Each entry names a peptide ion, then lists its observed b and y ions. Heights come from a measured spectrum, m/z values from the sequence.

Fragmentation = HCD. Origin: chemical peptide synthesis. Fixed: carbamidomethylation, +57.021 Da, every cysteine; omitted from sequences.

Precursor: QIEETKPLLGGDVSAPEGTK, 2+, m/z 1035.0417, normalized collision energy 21
1340.706	100 = y14
1017.485	61 = y11
729.378	44 = b6
531.277	34 = y5
1538.806	21 = b15
788.415	20 = y8
601.283	19 = b5
914.470	18 = y18(2+)
1281.668	18 = b12
849.949	15 = y17(2+)
305.182	14 = y3
1052.599	13 = b9
1130.569	11 = y12
1467.769	9 = b14
785.428	9 = y16(2+)
960.463	9 = y10
1569.848	8 = y16
1109.620	8 = b10
939.515	7 = b8

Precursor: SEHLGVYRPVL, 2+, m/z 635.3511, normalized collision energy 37
803.477	100 = y7
916.561	57 = y8
354.141	53 = b3
647.388	11 = y5
527.314	9 = y9(2+)
328.223	8 = y3
746.456	7 = y6
1053.620	6 = y9
467.225	4 = b4
524.246	4 = b5
484.324	3 = y4
623.315	2 = b6
217.082	2 = b2
132.102	1 = y1
231.170	1 = y2
942.479	1 = b8
520.270	1 = b9(2+)
471.743	1 = b8(2+)
569.804	1 = b10(2+)

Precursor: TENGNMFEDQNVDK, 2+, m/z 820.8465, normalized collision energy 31
994.448	100 = y8
847.379	60 = y7
1125.488	48 = y9
231.098	45 = b2
718.337	42 = y6
262.140	37 = y2
603.310	26 = y5
1296.552	24 = y11
475.251	22 = y4
1410.595	17 = y12
1239.531	13 = y10
361.208	11 = y3
147.113	11 = y1
647.245	9 = b6
345.140	8 = b3
516.205	7 = b5
402.162	6 = b4

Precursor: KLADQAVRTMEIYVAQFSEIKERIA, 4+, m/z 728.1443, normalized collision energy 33
760.401	100 = b13(2+)
678.869	81 = b12(2+)
945.536	80 = y8
616.378	70 = y5
1092.605	52 = y9
809.935	50 = b14(2+)
890.130	48 = y23(3+)
622.327	40 = b11(2+)
729.462	38 = y6
858.504	37 = y7
927.825	36 = y24(3+)
845.453	34 = b15(2+)
909.483	29 = b16(2+)
828.109	29 = y21(3+)
488.283	29 = y4
546.806	28 = y9(2+)
473.272	26 = y8(2+)
866.451	25 = y22(3+)
359.240	22 = y3
1220.663	20 = y10
646.354	17 = y11(2+)
1291.700	15 = y11

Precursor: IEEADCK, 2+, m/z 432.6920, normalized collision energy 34
307.143	100 = y2
147.113	56 = y1
622.250	40 = y5
243.134	30 = b2
422.170	22 = y3
493.208	20 = y4

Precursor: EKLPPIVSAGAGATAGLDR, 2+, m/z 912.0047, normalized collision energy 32
726.894	100 = y16(2+)
1452.781	18 = y16
1046.522	15 = y12
1355.728	14 = y15
371.229	13 = b3
1145.591	11 = y13
888.453	6 = y10
959.490	5 = y11
258.145	4 = b2
678.367	4 = y15(2+)
175.119	4 = y1
760.395	3 = y8
1258.675	2 = y14
831.432	2 = y9
468.282	1 = b4
565.334	1 = b5
632.336	1 = y6
460.251	1 = y4

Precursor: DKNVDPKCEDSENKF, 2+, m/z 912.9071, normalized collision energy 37
572.267	100 = b5
244.129	92 = b2
358.172	76 = b3
1253.547	67 = y10
294.181	56 = y2
457.241	51 = b4
624.299	25 = y5
408.224	23 = y3
1028.399	17 = y8
739.326	16 = y6
627.277	12 = y10(2+)

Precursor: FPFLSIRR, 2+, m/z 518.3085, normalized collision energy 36
444.774	100 = y7(2+)
175.119	41 = y1
245.128	33 = b2
791.489	18 = y6
531.336	14 = y4
644.420	13 = y5
396.248	10 = y6(2+)
392.197	8 = b3
861.498	6 = b7
888.541	5 = y7
322.714	3 = y5(2+)
505.281	3 = b4
444.304	3 = y3
331.220	2 = y2
592.313	1 = b5
705.397	1 = b6
266.172	1 = y4(2+)

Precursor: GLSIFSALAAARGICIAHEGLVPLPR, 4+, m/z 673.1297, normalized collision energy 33
773.763	100 = y22(3+)
724.741	50 = y21(3+)
840.469	31 = y24(3+)
751.482	31 = y7
482.309	30 = y4
171.113	29 = b2
258.145	28 = b3
880.525	24 = y8
509.296	23 = y9(2+)
695.730	15 = y20(3+)
811.458	12 = y23(3+)
951.031	11 = y18(2+)
581.377	9 = y5
1017.584	9 = y9
1086.607	9 = y21(2+)
672.051	8 = y19(3+)
915.512	7 = y17(2+)
1007.573	7 = y19(2+)
634.356	6 = y18(3+)
1160.141	6 = y22(2+)
544.814	5 = y10(2+)
1043.091	5 = y20(2+)
1088.621	4 = y10
694.461	4 = y6
272.172	4 = y2
175.119	4 = y1
371.229	3 = b4
681.372	3 = y12(2+)
879.993	3 = y16(2+)
610.677	3 = y17(3+)
601.356	2 = y11(2+)
766.424	2 = y14(2+)
844.475	2 = y15(2+)
241.658	2 = y4(2+)
905.493	1 = b18(2+)
970.015	1 = b19(2+)
385.256	1 = y3
605.329	1 = b6
511.285	1 = y14(3+)

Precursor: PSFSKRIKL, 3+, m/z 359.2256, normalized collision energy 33
744.509	100 = y6
489.808	35 = y8(2+)
446.292	25 = y7(2+)
657.477	22 = y5
372.758	22 = y6(2+)
132.102	18 = y1
529.382	15 = y4
260.197	14 = y2
185.092	12 = b2
472.787	5 = b8(2+)
891.577	4 = y7
352.198	3 = b6(2+)
329.242	3 = y5(2+)
703.389	2 = b6
332.160	1 = b3
408.740	1 = b7(2+)
419.193	1 = b4
816.473	1 = b7

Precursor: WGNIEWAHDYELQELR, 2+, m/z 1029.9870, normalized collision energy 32
1202.580	100 = y9
358.151	95 = b3
1273.617	88 = y10
950.494	64 = y7
1065.521	60 = y8
1459.696	57 = y11
288.203	47 = y2
1588.739	32 = y12
658.388	30 = y5
175.119	29 = y1
600.278	22 = b5
601.794	22 = y9(2+)
244.108	19 = b2
787.431	18 = y6
545.304	17 = y4
471.235	17 = b4
936.947	16 = y15(2+)
730.352	16 = y11(2+)
786.357	16 = b6
794.873	14 = y12(2+)
857.394	13 = b7
417.246	13 = y3
908.437	12 = y14(2+)
851.415	11 = y13(2+)
994.453	11 = b8
1109.480	10 = b9
637.312	9 = y10(2+)
942.931	8 = b15(2+)
1401.586	6 = b11
1272.543	4 = b10
1771.771	3 = b14
1701.823	3 = y13
1514.670	3 = b12
1642.729	2 = b13
1884.855	2 = b15
1815.866	1 = y14
1872.887	1 = y15

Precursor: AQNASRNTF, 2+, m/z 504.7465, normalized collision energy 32
809.390	100 = y7
200.103	32 = b2
695.347	24 = y6
624.310	23 = y5
314.146	7 = b3
166.086	6 = y1
537.278	3 = y4
742.359	3 = b7
267.134	3 = y2
843.407	2 = b8
385.183	2 = b4
628.316	1 = b6
937.449	1 = y8
422.207	1 = b8(2+)
469.228	1 = y8(2+)
371.683	1 = b7(2+)

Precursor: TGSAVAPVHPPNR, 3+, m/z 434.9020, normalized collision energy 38
483.267	100 = y4
159.076	33 = b2
816.448	33 = y7
310.667	21 = y5(2+)
620.326	20 = y5
386.215	14 = y3
408.727	12 = y7(2+)
887.485	11 = y8
242.137	11 = y4(2+)
175.119	9 = y1
444.246	9 = y8(2+)
719.395	8 = y6
246.108	6 = b3
487.251	4 = b6
986.553	2 = y9
317.146	2 = b4
289.162	2 = y2
416.214	1 = b5
360.201	1 = y6(2+)